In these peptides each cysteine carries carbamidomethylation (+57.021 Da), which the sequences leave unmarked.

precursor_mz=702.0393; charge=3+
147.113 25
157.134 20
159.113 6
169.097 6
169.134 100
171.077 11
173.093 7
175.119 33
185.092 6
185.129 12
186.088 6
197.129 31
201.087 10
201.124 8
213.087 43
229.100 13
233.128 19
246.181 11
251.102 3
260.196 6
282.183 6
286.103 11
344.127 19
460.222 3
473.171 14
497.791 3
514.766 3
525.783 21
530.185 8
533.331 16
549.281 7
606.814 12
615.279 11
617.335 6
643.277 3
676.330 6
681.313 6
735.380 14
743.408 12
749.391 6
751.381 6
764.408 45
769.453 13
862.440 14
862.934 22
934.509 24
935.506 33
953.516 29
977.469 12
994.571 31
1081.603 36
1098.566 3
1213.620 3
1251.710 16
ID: LAPVPDMEGISPQHVSTVVK
ID confidence: 99%
Modifications: none; Molecular formula: C93H154N24O29S; Mass error: -3.5 ppm; Matched intensity: 32%; Bond coverage: 10 of 19; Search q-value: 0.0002; From protein: Probable LRR receptor-like serine/threonine-protein kinase At1g06840 (At1g06840, C0LGD7); Location: 773-792; Observed mass: 2103.096 Da; Residues whose order the peaks leave open: L1-A2, P5-E8, G9-I10, P12-Q13, H14-V15, S16-V18
Peaks accounted for: 1081.60 -> y10, 994.57 -> y9, 147.11 -> y1, 862.93 -> y16²⁺ 13C, 157.13 -> a2, 344.13 -> internal PDM, 533.33 -> y5, 1251.71 -> y12, 862.44 -> y16²⁺, 473.17 -> internal PDME, 769.45 -> y7, 185.13 -> b2, 246.18 -> y2, 549.28 -> internal PQHVS, 282.18 -> b3, 643.28 -> internal PDMEGI, 497.79 -> y9²⁺

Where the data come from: The origin of the sample is Arabidopsis thaliana. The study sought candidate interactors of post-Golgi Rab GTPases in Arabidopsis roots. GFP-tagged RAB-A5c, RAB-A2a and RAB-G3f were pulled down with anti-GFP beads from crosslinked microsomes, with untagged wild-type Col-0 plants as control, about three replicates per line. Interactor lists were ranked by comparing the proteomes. Conditions of this sample: strain: Col-0; material: roots; treatment: naphthyl acetic acid; dose: 5 µM; time: 3 days after treatment (17 days growth); medium: 0.3x Murashige and Skoog, 1% sucrose, liquid; extract: anti-GFP co-immunoprecipitation of crosslinked microsomes. Cleaved with trypsin. Instrument of acquisition: Q Exactive.